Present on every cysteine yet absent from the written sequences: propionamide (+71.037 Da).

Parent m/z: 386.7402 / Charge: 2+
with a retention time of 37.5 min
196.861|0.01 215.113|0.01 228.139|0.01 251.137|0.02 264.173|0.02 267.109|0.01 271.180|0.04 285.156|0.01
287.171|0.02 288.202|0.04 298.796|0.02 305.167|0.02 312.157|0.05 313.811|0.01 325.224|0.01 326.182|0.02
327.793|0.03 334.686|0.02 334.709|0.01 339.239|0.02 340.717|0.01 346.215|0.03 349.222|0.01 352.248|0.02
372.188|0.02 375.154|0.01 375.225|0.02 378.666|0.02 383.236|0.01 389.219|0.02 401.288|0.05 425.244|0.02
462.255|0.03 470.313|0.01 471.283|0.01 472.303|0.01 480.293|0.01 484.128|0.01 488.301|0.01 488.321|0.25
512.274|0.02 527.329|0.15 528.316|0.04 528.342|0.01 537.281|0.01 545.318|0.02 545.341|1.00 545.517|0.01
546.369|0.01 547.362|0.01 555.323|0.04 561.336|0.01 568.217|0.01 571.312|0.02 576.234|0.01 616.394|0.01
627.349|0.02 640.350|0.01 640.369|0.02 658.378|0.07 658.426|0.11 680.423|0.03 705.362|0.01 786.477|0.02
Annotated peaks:
mz,ion
288.202,y2 +IR
401.288,y3 +I
488.321,y4 +S
545.341,y5 +G
658.426,y6 +I
228.139,b2 +NI
285.156,b3 +G
372.188,b4 +S
271.180,y2-NH3
470.313,y4-H2O
527.329,y5-H2O
528.316,y5-NH3
264.173,y5-H2O++
Peptide: NIGSIIR (0.85); or NIGSLLR (0.10)
PTMs: none
Chemical formula: C33H61N11O10
Calculated monoisotopic mass: 771.4603 Da
Mass error: +7.2 ppm
Matched intensity: 64%
Cleavages seen: 5 of 6
Neutral mass: 771.466 Da

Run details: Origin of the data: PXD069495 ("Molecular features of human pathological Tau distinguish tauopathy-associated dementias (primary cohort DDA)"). Sample source (organism): Homo sapiens. Sample details: material: cerebral cortex; clinical group: Alzheimer disease; extract: sarkosyl-insoluble fraction. Enzyme used for proteolysis: trypsin. Instrument of acquisition: timsTOF Pro.